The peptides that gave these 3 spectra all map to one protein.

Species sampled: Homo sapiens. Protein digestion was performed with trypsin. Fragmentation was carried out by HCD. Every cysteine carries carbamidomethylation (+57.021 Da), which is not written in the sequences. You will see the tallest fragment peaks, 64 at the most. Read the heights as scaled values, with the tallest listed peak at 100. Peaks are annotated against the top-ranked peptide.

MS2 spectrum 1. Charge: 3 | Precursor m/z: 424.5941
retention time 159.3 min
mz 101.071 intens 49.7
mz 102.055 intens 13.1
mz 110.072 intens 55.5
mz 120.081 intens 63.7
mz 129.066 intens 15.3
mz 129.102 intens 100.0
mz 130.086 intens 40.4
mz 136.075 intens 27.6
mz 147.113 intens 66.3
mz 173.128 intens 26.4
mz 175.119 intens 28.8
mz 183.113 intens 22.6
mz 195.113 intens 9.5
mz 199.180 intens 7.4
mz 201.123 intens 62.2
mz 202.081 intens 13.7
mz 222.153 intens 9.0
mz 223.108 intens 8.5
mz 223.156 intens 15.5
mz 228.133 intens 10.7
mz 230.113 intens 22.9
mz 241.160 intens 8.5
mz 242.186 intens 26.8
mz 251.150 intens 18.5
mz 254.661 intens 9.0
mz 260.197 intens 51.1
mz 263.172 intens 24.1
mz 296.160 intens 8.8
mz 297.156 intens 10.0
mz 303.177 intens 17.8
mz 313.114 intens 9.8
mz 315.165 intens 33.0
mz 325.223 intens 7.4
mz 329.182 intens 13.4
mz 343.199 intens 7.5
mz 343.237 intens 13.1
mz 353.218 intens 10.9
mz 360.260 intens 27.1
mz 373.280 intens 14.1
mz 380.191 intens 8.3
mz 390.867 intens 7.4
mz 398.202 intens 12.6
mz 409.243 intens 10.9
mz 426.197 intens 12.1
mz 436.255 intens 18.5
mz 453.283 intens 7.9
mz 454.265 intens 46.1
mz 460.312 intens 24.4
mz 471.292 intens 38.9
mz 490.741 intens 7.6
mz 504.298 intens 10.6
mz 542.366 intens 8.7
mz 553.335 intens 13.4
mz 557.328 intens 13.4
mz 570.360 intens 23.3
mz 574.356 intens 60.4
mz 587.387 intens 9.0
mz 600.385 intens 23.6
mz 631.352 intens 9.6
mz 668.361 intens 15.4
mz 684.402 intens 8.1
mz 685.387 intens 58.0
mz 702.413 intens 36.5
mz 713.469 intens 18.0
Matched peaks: 147.113 -> y1 +K | 260.197 -> y2 +L | 373.280 -> y3 +L | 460.312 -> y4 +S | 574.356 -> y5 +N | 702.413 -> y6 +Q | 242.186 -> b2 +KL | 343.237 -> b3 +T | 471.292 -> b4 +Q | 570.360 -> b5 +V | 129.102 -> y1-H2O | 130.086 -> y1-NH3 | 557.328 -> y5-NH3 | 684.402 -> y6-H2O | 685.387 -> y6-NH3 | 343.199 -> y6-NH3 2+ | 325.223 -> b3-H2O | 453.283 -> b4-H2O | 454.265 -> b4-NH3 | 553.335 -> b5-NH3 | 542.366 -> a5 | 297.156 -> int NSL-H2O | 315.165 -> int NSL | 329.182 -> int TQV | 101.071 -> Q immonium
Plausible peptides:
* KLTQVQNSLLK (99%)

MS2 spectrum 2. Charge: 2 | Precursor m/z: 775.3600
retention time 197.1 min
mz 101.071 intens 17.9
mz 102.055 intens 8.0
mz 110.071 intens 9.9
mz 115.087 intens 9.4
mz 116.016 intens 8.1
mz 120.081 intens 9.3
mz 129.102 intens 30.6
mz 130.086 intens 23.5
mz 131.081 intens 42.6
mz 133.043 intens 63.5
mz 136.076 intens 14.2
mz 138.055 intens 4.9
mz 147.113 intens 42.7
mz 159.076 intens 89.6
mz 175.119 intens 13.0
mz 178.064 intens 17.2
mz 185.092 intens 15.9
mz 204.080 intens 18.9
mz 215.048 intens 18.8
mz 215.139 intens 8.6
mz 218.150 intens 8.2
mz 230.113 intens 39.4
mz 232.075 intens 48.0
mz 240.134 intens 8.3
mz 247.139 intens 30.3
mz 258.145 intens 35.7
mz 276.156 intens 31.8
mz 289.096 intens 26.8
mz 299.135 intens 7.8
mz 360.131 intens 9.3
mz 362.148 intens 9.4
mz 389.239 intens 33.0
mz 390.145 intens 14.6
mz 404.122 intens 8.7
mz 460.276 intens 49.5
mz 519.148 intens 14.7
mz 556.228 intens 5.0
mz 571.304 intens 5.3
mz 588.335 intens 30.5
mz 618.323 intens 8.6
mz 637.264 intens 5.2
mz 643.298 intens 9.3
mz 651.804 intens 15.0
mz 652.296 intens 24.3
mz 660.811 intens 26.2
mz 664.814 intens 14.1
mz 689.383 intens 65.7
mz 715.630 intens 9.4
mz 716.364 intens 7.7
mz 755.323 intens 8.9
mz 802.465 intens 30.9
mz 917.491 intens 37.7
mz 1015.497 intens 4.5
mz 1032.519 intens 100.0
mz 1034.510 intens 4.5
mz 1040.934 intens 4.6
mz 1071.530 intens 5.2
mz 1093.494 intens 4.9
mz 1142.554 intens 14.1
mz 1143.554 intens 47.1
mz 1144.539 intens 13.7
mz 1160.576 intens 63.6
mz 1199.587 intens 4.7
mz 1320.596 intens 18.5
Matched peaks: 147.113 -> y1 +K | 276.156 -> y2 +E | 389.239 -> y3 +L | 460.276 -> y4 +A | 588.335 -> y5 +Q | 689.383 -> y6 +T | 802.465 -> y7 +L | 917.491 -> y8 +D | 1032.519 -> y9 +D | 1160.576 -> y10 +Q | 660.811 -> y11 2+ +C | 159.076 -> b2 +SA | 230.113 -> b3 +A | 390.145 -> b4 +C | 129.102 -> y1-H2O | 130.086 -> y1-NH3 | 258.145 -> y2-H2O | 571.304 -> y5-NH3 | 1015.497 -> y9-NH3 | 1143.554 -> y10-NH3 | 651.804 -> y11-H2O 2+ | 652.296 -> y11-NH3 2+ | 131.081 -> a2 | 362.148 -> a4 | 204.080 -> int AC-CO | 215.139 -> int LT | 232.075 -> int AC | 289.096 -> int CQ | 360.131 -> int ACQ | 404.122 -> int CQD | 519.148 -> int CQDD | 101.071 -> Q immonium | 102.055 -> E immonium | 133.043 -> C(cam) immonium
Plausible peptides:
* SAACQDDLTQALEK (99%)

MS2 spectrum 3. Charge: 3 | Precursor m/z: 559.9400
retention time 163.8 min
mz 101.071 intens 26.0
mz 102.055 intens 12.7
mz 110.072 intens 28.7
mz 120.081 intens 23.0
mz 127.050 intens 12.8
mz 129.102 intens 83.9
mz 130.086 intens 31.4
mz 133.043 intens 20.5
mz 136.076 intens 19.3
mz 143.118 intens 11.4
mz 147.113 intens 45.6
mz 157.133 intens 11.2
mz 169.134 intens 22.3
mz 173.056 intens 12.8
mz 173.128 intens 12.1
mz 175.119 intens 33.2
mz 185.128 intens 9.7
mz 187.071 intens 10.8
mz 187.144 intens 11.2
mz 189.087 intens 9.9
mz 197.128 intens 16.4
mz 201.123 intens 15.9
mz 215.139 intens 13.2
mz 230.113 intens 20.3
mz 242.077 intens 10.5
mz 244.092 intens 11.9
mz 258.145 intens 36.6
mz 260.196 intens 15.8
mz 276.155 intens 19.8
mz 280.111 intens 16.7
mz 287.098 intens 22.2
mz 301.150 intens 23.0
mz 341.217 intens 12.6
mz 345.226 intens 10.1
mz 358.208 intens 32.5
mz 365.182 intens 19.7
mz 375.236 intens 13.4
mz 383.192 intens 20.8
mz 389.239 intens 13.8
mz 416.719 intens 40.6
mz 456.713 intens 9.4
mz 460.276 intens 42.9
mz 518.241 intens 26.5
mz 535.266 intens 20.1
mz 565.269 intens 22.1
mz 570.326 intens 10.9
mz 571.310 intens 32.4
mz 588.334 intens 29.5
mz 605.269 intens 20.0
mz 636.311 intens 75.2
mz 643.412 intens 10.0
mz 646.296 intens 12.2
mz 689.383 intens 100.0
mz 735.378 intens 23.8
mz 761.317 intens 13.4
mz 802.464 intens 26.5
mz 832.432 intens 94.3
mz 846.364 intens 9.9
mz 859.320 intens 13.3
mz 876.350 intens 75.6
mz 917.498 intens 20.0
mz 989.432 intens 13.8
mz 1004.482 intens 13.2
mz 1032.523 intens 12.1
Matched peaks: 147.113 -> y1 +K | 276.155 -> y2 +E | 389.239 -> y3 +L | 460.276 -> y4 +A | 588.334 -> y5 +Q | 689.383 -> y6 +T | 802.464 -> y7 +L | 917.498 -> y8 +D | 1032.523 -> y9 +D | 358.208 -> b4 | 518.241 -> b5 +C | 646.296 -> b6 +Q | 761.317 -> b7 +D | 876.350 -> b8 +D | 989.432 -> b9 +L | 129.102 -> y1-H2O | 130.086 -> y1-NH3 | 258.145 -> y2-H2O | 570.326 -> y5-H2O | 571.310 -> y5-NH3 | 859.320 -> b8-NH3 | 230.113 -> int SAA | 301.150 -> int TQA | 101.071 -> Q immonium | 102.055 -> E immonium | 133.043 -> C(cam) immonium
Plausible peptides:
* KSAACQDDLTQALEK (99%)

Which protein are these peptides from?
Polyamine-modulated factor 1-binding protein 1 (PMFBP1, Q8TBY8).

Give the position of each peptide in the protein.
KLTQVQNSLLK (416-426), KSAACQDDLTQALEK (737-751), SAACQDDLTQALEK (738-751).

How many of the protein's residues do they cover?
They cover 26 of 1007 residues (3%).